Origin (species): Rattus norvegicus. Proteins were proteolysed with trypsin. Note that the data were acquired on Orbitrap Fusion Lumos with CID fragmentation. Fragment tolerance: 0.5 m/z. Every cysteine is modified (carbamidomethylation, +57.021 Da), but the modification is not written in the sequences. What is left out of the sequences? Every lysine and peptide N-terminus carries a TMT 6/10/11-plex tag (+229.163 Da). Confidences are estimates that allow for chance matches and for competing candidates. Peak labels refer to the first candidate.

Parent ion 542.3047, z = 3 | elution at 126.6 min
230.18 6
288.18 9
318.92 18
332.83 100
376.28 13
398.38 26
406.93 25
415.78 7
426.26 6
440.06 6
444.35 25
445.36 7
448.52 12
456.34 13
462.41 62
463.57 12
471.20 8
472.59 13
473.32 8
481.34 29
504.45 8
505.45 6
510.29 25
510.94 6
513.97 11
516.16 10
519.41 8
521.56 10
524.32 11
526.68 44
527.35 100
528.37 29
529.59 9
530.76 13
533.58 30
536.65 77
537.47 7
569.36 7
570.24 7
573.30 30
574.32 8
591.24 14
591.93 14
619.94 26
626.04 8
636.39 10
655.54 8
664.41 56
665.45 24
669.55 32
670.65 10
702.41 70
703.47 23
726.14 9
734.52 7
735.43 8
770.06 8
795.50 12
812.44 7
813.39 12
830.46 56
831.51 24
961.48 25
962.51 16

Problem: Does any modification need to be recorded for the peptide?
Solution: No, there is none to report.

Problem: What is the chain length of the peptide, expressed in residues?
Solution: It has 12 residues.

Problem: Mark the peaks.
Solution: 332.83 -> b4++; 527.35 -> b3+; 536.65 -> prec-H2O+++; 702.41 -> y6+; 462.41 -> b6++; 830.46 -> y7+; 664.41 -> b4+; 526.68 -> b7++; 669.55 -> b10++; 573.30 -> y5+; 481.34 -> y8++; 528.37 -> b3+ M+1; 619.94 -> b9++; 398.38 -> b5++; 961.48 -> y8+; 444.35 -> y4+; 665.45 -> b4+ M+1; 831.51 -> y7+ M+1; 703.47 -> y6+ M+1; 962.51 -> y8+ M+1; 591.24 -> b8++; 456.34 -> b2+; 795.50 -> b5+; 813.39 -> y7-NH3+; 288.18 -> y2+; 726.14 -> b11++; 574.32 -> y5+ M+1; 812.44 -> y7-H2O+; 415.78 -> y7++; 445.36 -> y4+ M+1; 426.26 -> y4-H2O+

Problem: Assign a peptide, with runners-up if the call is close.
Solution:
#1 LLAHMQEEGVIR [0.99]

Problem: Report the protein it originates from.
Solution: Phosphoenolpyruvate carboxykinase, cytosolic [GTP] (Pck1, P07379), residues 56 to 67.